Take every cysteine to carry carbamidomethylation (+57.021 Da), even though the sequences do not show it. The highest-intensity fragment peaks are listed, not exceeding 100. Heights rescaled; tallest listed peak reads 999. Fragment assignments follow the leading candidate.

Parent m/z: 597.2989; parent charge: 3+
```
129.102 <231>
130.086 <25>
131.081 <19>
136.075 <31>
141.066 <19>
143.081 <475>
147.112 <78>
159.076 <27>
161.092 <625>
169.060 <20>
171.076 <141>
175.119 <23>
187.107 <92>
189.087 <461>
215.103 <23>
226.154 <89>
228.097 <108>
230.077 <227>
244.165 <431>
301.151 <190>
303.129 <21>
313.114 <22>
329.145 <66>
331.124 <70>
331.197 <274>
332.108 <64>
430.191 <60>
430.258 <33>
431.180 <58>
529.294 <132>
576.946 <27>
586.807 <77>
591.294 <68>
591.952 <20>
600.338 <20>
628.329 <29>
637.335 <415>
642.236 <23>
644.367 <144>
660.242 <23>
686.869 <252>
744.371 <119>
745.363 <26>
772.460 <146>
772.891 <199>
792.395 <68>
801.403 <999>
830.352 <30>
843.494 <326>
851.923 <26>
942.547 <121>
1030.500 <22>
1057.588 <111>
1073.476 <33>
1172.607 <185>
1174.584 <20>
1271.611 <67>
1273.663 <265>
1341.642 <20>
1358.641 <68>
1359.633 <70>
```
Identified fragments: y1 +K 147.112, y2 +P 244.165, y3 +S 331.197, y6 +DVV 644.367, y7 +K 772.460, y8 +A 843.494, y9 +V 942.547, y10 +D 1057.588, y10²⁺ 529.294, y11 +D 1172.607, y11²⁺ 586.807, y12 +T 1273.663, y12²⁺ 637.335, y13²⁺ +V 686.869, y14²⁺ +D 744.371, y15²⁺ +G 772.891, y16²⁺ +G 801.403, y17²⁺ +T 851.923, b2 +ST 189.087, b4 +GG 303.129, y1-H2O 129.102, y1-NH3 130.086, y2-H2O 226.154, y12-H2O²⁺ 628.329, y16-H2O²⁺ 792.395, b2-H2O 171.076, b3-H2O 228.097, a2 161.092, prec-H2O³⁺ 591.294, TG-CO internal 131.081, TG-H2O internal 141.066, TG internal 159.076, VS internal 187.107, DV internal 215.103, GGD internal 230.077, GGDV internal 329.145, TGGD internal 331.124, TDD internal 332.108
Suggested sequence: STGGDVTDDVAKDVVSPK
Confidence: confident, 99%
Also possible: none
Theoretical neutral mass: 1788.8741 Da
Intensity explained: 83%
Bond coverage: 15 of 17
From protein: Uncharacterized protein (100116369, A0A7M7LLB1)
Location: 110-127
Order not fixed by the main ion series: D13-V15

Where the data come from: The specimen is from Nasonia vitripennis. Proteolytic enzyme: trypsin. What were the spectra measured on? Q Exactive HF.